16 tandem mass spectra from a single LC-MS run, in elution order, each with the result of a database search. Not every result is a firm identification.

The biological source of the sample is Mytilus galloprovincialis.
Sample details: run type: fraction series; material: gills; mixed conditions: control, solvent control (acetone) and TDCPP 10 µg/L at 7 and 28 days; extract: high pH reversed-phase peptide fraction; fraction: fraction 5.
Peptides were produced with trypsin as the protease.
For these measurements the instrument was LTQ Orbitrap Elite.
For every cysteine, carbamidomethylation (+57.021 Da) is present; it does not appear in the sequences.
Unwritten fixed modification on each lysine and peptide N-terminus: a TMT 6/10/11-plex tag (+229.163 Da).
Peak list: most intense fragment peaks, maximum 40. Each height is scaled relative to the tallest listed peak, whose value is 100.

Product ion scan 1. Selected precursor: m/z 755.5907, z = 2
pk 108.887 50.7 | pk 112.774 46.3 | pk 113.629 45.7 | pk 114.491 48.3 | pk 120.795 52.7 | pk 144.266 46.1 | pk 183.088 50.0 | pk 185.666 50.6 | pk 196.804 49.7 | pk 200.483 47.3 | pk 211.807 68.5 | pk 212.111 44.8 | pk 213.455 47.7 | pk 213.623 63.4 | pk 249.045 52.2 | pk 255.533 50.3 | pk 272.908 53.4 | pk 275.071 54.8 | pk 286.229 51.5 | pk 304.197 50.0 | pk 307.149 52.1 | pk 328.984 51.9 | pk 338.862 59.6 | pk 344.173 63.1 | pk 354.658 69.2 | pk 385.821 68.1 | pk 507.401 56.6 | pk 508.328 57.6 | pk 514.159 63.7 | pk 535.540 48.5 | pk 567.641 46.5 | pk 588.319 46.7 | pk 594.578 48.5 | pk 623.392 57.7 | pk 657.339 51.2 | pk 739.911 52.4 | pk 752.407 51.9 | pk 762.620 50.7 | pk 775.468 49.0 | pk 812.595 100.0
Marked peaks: none
ID: not identified

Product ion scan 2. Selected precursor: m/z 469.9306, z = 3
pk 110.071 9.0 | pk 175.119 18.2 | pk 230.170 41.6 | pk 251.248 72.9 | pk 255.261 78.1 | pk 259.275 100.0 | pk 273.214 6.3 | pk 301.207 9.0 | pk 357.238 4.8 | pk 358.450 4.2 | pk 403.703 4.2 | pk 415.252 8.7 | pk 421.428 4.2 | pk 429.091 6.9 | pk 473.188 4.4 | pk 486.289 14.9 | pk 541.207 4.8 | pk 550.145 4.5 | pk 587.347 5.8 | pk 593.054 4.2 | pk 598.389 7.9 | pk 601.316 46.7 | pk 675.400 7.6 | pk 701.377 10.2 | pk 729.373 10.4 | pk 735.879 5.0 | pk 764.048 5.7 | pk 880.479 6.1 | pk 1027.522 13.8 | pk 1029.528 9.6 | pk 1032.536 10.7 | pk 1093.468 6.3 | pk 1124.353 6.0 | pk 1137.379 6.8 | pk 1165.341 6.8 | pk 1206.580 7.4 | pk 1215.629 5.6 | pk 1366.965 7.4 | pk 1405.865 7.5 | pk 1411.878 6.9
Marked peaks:
- 175.119: y1
- 301.207: b1
- 415.252: b2
- 486.289: b3
- 601.316: b4
- 729.373: b5
- 273.214: a1
- 701.377: a5
- 230.170: tag ion
ID: ANADQM(ox)KR
Probability: 90%
Competing matches: nothing close
Theoretical neutral mass: 1406.7706 Da
Mass error: -0.4 ppm
Backbone bonds with an ion: 6 of 7

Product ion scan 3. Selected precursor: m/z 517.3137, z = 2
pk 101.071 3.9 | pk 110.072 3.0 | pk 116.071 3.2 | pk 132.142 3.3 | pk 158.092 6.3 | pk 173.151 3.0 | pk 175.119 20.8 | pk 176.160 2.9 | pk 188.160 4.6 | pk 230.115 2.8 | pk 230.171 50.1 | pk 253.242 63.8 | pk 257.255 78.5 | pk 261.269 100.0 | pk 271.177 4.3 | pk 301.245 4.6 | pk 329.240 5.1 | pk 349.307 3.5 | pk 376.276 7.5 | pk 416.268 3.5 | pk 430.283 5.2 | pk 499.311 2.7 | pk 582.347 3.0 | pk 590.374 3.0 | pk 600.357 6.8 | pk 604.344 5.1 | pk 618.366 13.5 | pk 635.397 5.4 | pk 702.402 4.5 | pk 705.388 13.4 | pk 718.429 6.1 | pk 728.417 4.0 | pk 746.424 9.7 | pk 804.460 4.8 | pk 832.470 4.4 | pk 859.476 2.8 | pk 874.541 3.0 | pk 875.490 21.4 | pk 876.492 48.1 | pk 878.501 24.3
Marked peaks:
- 175.119: y1
- 416.268: y3
- 604.344: y5
- 705.388: y6
- 329.240: b1
- 430.283: b2
- 618.366: b4
- 746.424: b5
- 158.092: y1-17
- 271.177: y2-17
- 499.311: b3-18
- 600.357: b4-18
- 728.417: b5-18
- 301.245: a1
- 590.374: a4
- 718.429: a5
- 101.071: imm. Q
- 230.171: tag ion
ID: VTSTQIR
Probability: 70%
Competing matches: VTSTQLR (prob. 5%)

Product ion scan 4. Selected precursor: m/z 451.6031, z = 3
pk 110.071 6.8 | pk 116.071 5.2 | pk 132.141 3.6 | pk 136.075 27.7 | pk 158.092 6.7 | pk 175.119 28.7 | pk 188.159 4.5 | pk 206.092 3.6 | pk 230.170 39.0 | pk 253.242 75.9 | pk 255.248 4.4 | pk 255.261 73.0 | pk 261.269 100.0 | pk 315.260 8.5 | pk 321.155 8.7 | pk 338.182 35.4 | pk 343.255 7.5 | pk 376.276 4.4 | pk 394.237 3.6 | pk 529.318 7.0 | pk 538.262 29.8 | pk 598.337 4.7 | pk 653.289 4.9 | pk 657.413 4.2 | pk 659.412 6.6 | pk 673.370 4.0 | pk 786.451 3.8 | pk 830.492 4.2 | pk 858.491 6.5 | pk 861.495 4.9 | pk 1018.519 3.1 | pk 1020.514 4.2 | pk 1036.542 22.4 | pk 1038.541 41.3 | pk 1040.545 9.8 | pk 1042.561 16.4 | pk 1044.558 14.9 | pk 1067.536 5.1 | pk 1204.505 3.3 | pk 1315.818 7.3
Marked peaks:
- 175.119: y1
- 338.182: y2
- 538.262: y4
- 653.289: y5
- 343.255: b1
- 158.092: y1-17
- 321.155: y2-17
- 315.260: a1
- 673.370: KDAE internal
- 136.075: imm. Y
- 230.170: tag ion
ID: LKDAEYR
Probability: 90%
Competing matches: nothing close
Theoretical neutral mass: 1351.7865 Da
Mass error: +0.7 ppm
Backbone bonds with an ion: 5 of 6

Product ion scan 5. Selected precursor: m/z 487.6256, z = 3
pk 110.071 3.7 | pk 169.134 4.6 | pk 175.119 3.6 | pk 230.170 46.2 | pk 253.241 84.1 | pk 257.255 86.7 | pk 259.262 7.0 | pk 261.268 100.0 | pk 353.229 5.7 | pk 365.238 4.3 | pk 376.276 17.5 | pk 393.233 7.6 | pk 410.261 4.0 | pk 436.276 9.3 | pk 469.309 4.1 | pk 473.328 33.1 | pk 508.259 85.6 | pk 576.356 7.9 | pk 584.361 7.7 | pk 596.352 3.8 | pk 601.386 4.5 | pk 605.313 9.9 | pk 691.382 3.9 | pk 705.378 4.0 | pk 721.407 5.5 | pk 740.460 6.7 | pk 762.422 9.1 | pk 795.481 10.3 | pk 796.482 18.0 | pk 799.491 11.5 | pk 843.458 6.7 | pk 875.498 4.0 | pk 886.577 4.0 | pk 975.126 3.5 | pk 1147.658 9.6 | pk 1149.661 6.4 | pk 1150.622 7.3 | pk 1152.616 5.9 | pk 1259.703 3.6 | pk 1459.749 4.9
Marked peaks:
- 376.276: y1
- 473.328: y2
- 601.386: y3
- 393.233: b1
- 508.259: b2
- 605.313: b3
- 584.361: y3-17
- 740.460: y4-17
- 843.458: b5-17
- 365.238: a1
- 353.229: PVR internal
- 230.170: tag ion
ID: YDPVRQPK
Probability: 95%
Competing matches: nothing close
Theoretical neutral mass: 1459.8553 Da
Mass error: -0.2 ppm
Backbone bonds with an ion: 6 of 7

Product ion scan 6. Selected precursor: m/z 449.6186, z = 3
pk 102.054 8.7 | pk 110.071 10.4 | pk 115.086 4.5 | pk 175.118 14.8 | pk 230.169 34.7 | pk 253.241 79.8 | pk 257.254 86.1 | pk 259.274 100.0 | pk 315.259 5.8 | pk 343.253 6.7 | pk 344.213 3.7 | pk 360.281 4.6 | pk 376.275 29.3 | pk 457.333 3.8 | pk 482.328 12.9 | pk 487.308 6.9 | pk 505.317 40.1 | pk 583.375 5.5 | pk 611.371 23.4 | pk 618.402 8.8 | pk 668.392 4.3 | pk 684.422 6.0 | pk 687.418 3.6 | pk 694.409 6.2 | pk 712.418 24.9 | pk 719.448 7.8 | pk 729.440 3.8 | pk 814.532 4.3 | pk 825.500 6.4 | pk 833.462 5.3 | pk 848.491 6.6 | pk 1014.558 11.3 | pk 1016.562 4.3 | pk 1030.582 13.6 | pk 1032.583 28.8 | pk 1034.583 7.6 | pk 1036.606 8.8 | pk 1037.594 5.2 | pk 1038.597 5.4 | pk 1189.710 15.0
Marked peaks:
- 376.275: y1
- 505.317: y2
- 618.402: y3
- 719.448: y4
- 848.491: y5
- 343.253: b1
- 729.440: b4
- 487.308: y2-18
- 482.328: b2-17
- 611.371: b3-17
- 712.418: b4-17
- 825.500: b5-17
- 315.259: a1
- 102.054: imm. E
- 230.169: tag ion
ID: LRETIEK
Probability: 90%
Competing matches: LRETLEK (prob. 5%)
Theoretical neutral mass: 1345.8335 Da
Mass error: +0.4 ppm
Backbone bonds with an ion: 6 of 6

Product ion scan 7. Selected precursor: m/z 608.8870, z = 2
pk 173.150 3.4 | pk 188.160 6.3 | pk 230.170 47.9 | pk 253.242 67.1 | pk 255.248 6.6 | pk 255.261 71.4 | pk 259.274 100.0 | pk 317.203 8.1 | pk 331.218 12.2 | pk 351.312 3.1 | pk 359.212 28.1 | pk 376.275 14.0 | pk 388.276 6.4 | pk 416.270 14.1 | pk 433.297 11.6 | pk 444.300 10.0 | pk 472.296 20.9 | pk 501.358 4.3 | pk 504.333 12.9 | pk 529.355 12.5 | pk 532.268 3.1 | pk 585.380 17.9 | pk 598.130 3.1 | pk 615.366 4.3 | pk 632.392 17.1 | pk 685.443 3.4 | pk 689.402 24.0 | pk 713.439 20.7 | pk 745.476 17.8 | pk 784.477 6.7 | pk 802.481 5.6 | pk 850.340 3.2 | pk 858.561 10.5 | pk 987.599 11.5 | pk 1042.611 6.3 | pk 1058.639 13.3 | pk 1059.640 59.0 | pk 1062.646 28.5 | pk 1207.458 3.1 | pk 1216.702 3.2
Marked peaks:
- 376.275: y1
- 433.297: y2
- 504.333: y3
- 632.392: y4
- 745.476: y5
- 858.561: y6
- 359.212: b1
- 472.296: b2
- 585.380: b3
- 713.439: b4
- 784.477: b5
- 416.270: y2-17
- 615.366: y4-17
- 331.218: a1
- 444.300: a2
- 685.443: a4
- 230.170: tag ion
ID: EILQAGK
Probability: 95%
Competing matches: nothing close
Theoretical neutral mass: 1215.7593 Da
Mass error: +0.1 ppm
Backbone bonds with an ion: 6 of 6

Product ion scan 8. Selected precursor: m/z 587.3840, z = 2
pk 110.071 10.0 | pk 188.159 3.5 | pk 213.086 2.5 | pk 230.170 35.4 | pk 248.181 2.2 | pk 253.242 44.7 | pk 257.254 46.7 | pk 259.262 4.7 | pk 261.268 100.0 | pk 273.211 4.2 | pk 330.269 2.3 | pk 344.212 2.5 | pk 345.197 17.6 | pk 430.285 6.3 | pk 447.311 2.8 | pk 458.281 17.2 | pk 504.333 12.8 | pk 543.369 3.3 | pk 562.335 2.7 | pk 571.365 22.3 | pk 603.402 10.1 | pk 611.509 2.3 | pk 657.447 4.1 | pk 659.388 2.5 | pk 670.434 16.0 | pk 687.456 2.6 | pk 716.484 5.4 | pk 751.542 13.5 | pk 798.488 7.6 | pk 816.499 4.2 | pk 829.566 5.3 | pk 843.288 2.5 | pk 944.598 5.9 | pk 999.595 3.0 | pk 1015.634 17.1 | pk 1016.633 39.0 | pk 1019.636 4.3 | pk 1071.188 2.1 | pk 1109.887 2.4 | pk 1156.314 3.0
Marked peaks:
- 504.333: y3
- 603.402: y4
- 716.484: y5
- 829.566: y6
- 345.197: b1
- 458.281: b2
- 571.365: b3
- 670.434: b4
- 798.488: b6
- 430.285: a2
- 543.369: a3
- 230.170: tag ion
ID: DIIVAGK
Probability: 30%
Competing matches: nothing close

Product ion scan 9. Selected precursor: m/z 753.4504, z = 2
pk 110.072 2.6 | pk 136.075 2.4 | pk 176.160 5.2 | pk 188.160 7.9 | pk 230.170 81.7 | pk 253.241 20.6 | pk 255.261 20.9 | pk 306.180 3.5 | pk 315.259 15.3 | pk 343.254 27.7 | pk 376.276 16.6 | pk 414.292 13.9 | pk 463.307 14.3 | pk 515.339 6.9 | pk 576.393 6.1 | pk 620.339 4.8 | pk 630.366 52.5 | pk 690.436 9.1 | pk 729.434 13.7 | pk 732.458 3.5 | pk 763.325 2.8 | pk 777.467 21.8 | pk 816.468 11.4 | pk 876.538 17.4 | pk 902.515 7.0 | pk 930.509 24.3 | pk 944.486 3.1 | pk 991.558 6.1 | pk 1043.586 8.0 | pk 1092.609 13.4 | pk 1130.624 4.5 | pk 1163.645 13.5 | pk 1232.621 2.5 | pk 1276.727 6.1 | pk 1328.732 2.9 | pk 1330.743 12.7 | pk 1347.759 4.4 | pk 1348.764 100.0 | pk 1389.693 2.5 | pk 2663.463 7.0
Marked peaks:
- 376.276: y1
- 463.307: y2
- 576.393: y3
- 690.436: y4
- 876.538: y6
- 630.366: b4
- 816.468: b6
- 930.509: b7
- 1043.586: b8
- 1130.624: b9
- 902.515: a7
- 230.170: tag ion
ID: GEITSVNLSK
Probability: 45%
Competing matches: GEITVSNLSK (prob. 40%)

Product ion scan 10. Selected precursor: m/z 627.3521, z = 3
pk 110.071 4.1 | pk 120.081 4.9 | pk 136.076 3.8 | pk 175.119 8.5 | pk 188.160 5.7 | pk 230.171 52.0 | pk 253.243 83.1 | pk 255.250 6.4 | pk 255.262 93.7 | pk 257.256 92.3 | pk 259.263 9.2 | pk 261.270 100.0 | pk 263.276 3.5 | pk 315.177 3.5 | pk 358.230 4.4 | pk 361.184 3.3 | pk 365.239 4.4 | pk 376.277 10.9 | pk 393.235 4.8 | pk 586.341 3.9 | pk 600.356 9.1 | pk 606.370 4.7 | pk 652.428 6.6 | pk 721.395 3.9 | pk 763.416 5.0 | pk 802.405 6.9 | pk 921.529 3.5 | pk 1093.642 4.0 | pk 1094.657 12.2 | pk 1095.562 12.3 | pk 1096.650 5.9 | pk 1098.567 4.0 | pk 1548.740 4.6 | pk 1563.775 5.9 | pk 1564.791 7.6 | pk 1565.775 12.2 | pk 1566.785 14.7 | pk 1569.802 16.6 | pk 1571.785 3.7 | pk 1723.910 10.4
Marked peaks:
- 376.277: y1
- 606.370: y3
- 721.395: y4
- 393.235: b1
- 802.405: b4
- 365.239: a1
- 120.081: imm. F
- 136.076: imm. Y
- 230.171: tag ion
ID: YFFDKDETK
Probability: 85%
Competing matches: nothing close
Theoretical neutral mass: 1879.0336 Da
Mass error: +0.5 ppm
Backbone bonds with an ion: 5 of 8

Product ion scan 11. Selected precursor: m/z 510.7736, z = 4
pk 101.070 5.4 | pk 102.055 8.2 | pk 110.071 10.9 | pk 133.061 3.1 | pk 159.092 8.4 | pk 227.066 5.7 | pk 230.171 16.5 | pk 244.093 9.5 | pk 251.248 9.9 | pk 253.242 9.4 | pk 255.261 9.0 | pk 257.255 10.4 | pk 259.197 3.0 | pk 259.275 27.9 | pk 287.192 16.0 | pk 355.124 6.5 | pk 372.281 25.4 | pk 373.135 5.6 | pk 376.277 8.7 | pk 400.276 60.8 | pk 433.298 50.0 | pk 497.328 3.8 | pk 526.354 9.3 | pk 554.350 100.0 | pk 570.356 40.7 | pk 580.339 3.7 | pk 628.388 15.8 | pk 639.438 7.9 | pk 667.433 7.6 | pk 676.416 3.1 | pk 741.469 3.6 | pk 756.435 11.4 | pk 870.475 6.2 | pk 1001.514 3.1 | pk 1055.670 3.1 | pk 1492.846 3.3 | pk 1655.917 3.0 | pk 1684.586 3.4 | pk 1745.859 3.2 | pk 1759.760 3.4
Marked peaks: none
ID: unidentified

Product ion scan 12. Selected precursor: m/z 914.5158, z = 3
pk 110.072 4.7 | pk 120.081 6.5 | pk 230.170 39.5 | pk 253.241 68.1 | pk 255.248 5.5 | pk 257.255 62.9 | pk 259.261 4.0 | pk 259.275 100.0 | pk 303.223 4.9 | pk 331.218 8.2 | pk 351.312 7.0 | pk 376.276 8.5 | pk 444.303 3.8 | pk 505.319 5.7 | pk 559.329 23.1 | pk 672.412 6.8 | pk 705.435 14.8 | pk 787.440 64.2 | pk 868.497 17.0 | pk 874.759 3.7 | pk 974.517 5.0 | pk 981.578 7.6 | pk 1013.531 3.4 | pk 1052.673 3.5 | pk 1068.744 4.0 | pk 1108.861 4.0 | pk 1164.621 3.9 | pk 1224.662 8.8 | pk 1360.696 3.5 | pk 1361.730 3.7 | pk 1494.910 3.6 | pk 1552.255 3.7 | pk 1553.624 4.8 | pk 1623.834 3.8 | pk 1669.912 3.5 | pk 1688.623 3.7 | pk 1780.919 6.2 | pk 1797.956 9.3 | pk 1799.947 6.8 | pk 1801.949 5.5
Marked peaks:
- 376.276: y1
- 505.319: y2
- 705.435: y4
- 868.497: y5
- 981.578: y6
- 1224.662: y8
- 331.218: b1
- 444.303: b2
- 559.329: b3
- 672.412: b4
- 787.440: b5
- 1013.531: b7
- 303.223: a1
- 974.517: PEFKNE internal
- 120.081: imm. F
- 230.170: tag ion
ID: TIDLDPEFKNEIYSLEK
Probability: 99%
Competing matches: nothing close
Theoretical neutral mass: 2740.5143 Da
Mass error: +4.1 ppm
Backbone bonds with an ion: 12 of 16

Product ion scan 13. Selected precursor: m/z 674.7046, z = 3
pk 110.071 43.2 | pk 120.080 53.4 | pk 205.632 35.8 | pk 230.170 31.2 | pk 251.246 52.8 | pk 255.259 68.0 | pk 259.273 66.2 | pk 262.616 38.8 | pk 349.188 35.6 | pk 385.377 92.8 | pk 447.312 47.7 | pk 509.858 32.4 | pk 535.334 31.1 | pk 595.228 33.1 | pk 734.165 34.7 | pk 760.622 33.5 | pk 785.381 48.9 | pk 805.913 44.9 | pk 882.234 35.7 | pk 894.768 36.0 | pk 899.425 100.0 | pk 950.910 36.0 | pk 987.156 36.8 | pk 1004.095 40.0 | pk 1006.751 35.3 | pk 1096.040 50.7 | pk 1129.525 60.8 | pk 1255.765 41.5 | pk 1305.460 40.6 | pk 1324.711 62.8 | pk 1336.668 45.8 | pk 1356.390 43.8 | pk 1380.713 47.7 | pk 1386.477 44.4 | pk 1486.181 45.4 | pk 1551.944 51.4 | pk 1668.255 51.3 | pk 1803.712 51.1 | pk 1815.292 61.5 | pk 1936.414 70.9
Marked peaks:
- 447.312: y2
- 785.381: b5
- 899.425: b6
- 1129.525: b8-18
- 120.080: imm. F
- 230.170: tag ion
ID: DPDEVNFTLMALAK
Probability: 35%
Competing matches: nothing close

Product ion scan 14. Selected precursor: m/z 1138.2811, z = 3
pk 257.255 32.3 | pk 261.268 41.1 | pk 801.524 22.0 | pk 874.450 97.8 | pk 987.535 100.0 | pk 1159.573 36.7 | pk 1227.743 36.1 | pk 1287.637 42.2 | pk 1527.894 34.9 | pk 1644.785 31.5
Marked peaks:
- 874.450: y8
- 987.535: y9
- 1159.573: y11
- 1287.637: y12
- 801.524: b3
- 1227.743: b7
- 1527.894: b10
ID: VKDLNAQVSNELNEIQGDLPFGNVGQR
Probability: 90%
Competing matches: nothing close
Theoretical neutral mass: 3411.8152 Da
Mass error: +1.8 ppm
Backbone bonds with an ion: 7 of 26

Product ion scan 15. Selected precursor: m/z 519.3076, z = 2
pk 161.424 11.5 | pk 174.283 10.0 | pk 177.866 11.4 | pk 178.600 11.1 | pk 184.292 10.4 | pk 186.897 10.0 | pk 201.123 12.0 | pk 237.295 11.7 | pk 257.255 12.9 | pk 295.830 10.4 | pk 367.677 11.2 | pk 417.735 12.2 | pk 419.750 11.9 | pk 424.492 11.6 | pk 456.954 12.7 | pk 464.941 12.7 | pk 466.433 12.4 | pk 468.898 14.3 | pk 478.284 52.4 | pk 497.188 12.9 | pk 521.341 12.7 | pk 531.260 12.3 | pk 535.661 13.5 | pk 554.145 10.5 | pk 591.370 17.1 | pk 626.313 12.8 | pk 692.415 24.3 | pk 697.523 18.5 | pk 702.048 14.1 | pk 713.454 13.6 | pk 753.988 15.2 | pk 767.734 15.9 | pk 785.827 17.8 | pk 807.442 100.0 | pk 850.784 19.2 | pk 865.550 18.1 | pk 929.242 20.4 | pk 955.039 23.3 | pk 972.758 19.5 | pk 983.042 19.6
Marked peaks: none
ID: no reliable match

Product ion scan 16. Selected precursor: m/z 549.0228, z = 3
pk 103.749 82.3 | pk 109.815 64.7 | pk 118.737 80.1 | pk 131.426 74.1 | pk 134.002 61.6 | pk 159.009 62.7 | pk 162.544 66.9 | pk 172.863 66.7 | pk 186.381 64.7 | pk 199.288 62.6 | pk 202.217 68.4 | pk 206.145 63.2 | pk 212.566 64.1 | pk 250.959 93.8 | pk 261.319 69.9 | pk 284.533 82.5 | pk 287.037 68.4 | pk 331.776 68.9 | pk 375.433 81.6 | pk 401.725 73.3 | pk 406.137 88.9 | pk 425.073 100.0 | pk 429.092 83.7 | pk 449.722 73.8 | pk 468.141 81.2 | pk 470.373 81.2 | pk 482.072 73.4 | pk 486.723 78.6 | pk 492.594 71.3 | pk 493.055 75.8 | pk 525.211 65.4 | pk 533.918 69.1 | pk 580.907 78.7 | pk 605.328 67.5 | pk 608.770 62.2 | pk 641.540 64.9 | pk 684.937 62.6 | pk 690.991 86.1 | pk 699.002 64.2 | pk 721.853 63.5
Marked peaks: none
ID: unidentified